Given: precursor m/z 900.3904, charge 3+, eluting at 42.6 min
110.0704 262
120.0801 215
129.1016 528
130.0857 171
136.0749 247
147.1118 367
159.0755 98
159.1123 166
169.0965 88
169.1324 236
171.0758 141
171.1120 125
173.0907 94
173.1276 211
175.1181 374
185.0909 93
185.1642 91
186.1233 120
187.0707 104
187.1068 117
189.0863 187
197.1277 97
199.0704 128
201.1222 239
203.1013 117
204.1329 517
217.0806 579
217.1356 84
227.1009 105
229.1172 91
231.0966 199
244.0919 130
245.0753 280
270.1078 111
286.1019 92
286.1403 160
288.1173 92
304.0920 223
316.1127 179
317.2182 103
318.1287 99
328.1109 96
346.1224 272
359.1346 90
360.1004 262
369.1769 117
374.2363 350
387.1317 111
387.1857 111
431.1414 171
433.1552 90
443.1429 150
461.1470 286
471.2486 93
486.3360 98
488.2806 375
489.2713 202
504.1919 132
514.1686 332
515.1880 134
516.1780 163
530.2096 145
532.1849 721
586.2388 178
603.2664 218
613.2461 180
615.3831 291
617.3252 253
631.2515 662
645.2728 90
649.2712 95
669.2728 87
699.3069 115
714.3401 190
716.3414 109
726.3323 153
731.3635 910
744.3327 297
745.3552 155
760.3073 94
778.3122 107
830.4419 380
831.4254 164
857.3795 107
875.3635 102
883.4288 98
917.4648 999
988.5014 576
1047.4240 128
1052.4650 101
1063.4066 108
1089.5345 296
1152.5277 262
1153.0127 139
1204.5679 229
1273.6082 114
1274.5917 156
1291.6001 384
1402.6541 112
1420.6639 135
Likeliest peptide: TDEDAVLMDGMTESDTASVNENGLGK (very strong, 99%)
Mods: none
Chemical formula: C107H175N29O48S2
Calculated mass: 2698.1586 Da
Explained intensity: 71%
Bond coverage: 22 of 25
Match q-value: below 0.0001
Taxon: Homo sapiens
Measured neutral mass: 2698.149 Da
Labelled peaks:
129.1016  y1-H2O+
130.0857  y1-NH3+
147.1118  y1+
159.0755  AS internal
159.1123  y3++
171.1120  AV internal
173.0907  TA internal
186.1233  y2-H2O+
187.0707  DA internal
187.1068  y2-NH3+
189.0863  a2+
199.0704  b2-H2O+
203.1013  TE-CO internal
204.1329  y2+
217.0806  b2+
231.0966  TE internal
244.0919  NE internal
245.0753  DE internal
270.1078  DTA-H2O internal
286.1403  DAV internal
288.1173  DTA internal
304.0920  MDG internal
316.1127  EDA internal
317.2182  y3+
318.1287  a3+
328.1109  b3-H2O+
346.1224  b3+
360.1004  DED internal
374.2363  y4+
431.1414  DEDA internal
433.1552  a4+
443.1429  b4-H2O+
461.1470  b4+
471.2486  y5-NH3+
488.2806  y5+
504.1919  a5+
514.1686  b5-H2O+
532.1849  b5+
613.2461  b6-H2O+
617.3252  y6+
631.2515  b6+
714.3401  y7-NH3+
716.3414  a7+
726.3323  b7-H2O+
731.3635  y7+
744.3327  b7+
830.4419  y8+
857.3795  b8-H2O+
875.3635  b8+
917.4648  y9+
988.5014  y10+
1047.4240  b10+
1089.5345  y11+
1204.5679  y12+
1273.6082  y13-H2O+
1274.5917  y13-NH3+
1291.6001  y13+
1402.6541  y14-H2O+
1420.6639  y14+

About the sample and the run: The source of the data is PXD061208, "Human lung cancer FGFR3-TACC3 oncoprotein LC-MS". Sample origin: Homo sapiens. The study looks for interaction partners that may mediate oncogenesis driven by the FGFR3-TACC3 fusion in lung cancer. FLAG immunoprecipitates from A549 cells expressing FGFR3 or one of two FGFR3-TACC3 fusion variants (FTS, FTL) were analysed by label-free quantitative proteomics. Sample details: strain: A549; material: cell lysate immunoprecipitate; extract: anti-FLAG immunoprecipitation. Protein digestion was performed with trypsin. Measured on Orbitrap Exploris 480 (HCD).